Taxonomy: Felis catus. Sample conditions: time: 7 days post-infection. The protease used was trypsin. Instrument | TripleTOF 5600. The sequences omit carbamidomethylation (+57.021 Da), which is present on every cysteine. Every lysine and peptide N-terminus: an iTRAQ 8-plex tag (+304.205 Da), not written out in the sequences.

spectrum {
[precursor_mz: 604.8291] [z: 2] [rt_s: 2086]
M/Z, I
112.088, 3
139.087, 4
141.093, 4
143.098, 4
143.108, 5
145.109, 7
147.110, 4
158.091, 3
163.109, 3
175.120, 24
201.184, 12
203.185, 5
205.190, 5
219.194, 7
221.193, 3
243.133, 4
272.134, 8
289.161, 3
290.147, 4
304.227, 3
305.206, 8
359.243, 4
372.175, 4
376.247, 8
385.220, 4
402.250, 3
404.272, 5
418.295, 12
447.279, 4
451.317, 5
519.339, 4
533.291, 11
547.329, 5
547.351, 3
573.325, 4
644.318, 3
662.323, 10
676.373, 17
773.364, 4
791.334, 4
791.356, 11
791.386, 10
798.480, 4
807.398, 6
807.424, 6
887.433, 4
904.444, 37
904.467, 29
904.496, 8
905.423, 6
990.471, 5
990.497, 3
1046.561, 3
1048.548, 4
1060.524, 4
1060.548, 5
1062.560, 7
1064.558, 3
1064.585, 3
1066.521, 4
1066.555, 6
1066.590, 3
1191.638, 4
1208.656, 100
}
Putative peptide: LEEMLNR
ID confidence: 0.99
Competing matches: -
PTMs: only the fixed ones | Elemental formula: C44[13C]7H89N14[15N]O16S | Precursor error: -8.4 ppm | Intensity explained: 45% | Backbone bonds with an ion: 6 of 6 | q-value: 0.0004 | Source protein: Serpin domain-containing protein (SERPINA4, A0ABI7Y024) | Organism: Felis catus | Precursor neutral mass: 1207.644 Da | Residues whose order the peaks leave open: none
Peaks accounted for:
| m/z | ion |
|---|---|
| 112.088 | imm(R-NH3) |
| 158.091 | y1-NH3 |
| 175.120 | y1 |
| 272.134 | y2-NH3 |
| 289.161 | y2 |
| 385.220 | y3-NH3 |
| 402.250 | y3 |
| 418.295 | b1 |
| 519.339 | a2 |
| 533.291 | y4 |
| 547.329 | b2 |
| 644.318 | y5-H2O |
| 662.323 | y5 |
| 676.373 | b3 |
| 773.364 | y6-H2O |
| 791.386 | y6 |
| 807.424 | b4 |
| 1208.656 | p |